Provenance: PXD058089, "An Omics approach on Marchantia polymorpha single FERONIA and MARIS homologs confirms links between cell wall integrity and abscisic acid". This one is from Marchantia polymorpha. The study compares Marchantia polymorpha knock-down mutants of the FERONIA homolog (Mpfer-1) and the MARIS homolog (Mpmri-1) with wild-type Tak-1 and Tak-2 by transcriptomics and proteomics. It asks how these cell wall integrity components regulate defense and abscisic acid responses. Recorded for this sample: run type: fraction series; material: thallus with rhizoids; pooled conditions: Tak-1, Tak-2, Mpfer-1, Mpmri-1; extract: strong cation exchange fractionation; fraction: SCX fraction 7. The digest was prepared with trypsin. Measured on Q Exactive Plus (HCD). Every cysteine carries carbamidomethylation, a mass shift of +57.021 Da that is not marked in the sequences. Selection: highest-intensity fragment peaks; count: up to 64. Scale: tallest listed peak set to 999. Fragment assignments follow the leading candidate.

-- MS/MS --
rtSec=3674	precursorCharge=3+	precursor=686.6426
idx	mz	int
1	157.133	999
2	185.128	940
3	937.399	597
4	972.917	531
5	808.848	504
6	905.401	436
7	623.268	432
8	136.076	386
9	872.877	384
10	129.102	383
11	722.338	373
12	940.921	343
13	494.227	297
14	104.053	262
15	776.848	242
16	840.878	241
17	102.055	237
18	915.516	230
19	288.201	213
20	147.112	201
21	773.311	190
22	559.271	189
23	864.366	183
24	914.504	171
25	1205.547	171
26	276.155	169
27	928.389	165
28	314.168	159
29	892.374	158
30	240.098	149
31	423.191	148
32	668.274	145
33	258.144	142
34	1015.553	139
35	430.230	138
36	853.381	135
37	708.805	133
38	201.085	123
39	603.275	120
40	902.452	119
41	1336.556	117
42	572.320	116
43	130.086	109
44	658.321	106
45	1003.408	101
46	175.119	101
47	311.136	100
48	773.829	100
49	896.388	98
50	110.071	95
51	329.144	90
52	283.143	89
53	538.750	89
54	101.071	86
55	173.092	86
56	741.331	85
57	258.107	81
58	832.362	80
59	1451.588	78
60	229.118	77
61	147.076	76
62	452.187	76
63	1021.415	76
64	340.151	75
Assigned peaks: [(147.112, "y1 +K"), (276.155, "y2 +E"), (423.191, "y3 +M[Oxidation]"), (494.227, "y4 +A"), (623.268, "y5 +E"), (722.338, "y6 +V"), (853.381, "y7 +M"), (708.805, "y11^2"), (808.848, "y13^2 +AE"), (872.877, "y14^2 +Q"), (937.399, "y15^2 +E"), (972.917, "y16^2 +A"), (185.128, "b2 +LA"), (314.168, "b3 +E"), (538.750, "b9^2"), (1205.547, "b10 +E"), (603.275, "b10^2"), (129.102, "y1-H2O"), (130.086, "y1-NH3"), (258.144, "y2-H2O"), (430.230, "y4-CH4SO"), (559.271, "y5-CH4SO"), (776.848, "y13-CH4SO^2"), (840.878, "y14-CH4SO^2"), (864.366, "y14-NH3^2"), (905.401, "y15-CH4SO^2"), (928.389, "y15-H2O^2"), (940.921, "y16-CH4SO^2"), (157.133, "a2"), (173.092, "internal-AE-CO"), (201.085, "internal-AE"), (229.118, "internal-VE"), (240.098, "internal-EQ-H2O"), (258.107, "internal-EQ"), (311.136, "internal-AEQ-H2O"), (329.144, "internal-AEQ"), (101.071, "imm. Q"), (102.055, "imm. E"), (104.053, "imm. M"), (136.076, "imm. Y")]
ID: LAEQAERYDEMVEAM[Oxidation]EK (prob. 99%)
Modified residues: oxidation on M15 | Molecular formula: C85H136N22O33S2 | Calculated mass: 2056.9082 Da | Precursor mass error: -1.1 ppm | Intensity explained: 79% | Backbone bonds with an ion: 13 of 16 | From protein: 14-3-3 domain-containing protein (AXG93_1130s1190, A0A176VJA6) | Organism: Marchantia polymorpha | Residues whose order the peaks leave open: A5-E6, R7-D9